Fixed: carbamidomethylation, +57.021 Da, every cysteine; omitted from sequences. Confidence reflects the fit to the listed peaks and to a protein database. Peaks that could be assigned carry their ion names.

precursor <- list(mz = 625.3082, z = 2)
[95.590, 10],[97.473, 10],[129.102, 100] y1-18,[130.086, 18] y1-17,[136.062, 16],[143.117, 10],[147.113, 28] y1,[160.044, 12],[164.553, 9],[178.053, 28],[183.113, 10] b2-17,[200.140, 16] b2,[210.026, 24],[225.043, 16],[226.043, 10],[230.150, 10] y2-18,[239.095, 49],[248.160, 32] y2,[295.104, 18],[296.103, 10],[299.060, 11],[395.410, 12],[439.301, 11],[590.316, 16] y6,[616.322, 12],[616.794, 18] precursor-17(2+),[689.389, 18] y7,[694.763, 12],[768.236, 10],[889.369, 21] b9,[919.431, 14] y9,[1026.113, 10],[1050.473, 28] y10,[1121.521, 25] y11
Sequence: KAMDDVGGDITK (99%)
Modifications: none | Molecular formula: C51H88N14O20S | Mass error: -0.1 ppm | Explained intensity: 54% | Backbone bonds with an ion: 8 of 11 | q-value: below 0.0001 | Protein: Aconitate hydratase A (acnA, P63433) | Species: Staphylococcus aureus | Order taken from the database: G7-D9

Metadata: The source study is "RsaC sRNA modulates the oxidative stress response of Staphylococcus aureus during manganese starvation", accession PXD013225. The sample material stems from Staphylococcus aureus. Experimental condition: material: cytoplasmic proteins; method: label-free nanoLC-MS/MS. For digestion, trypsin was used.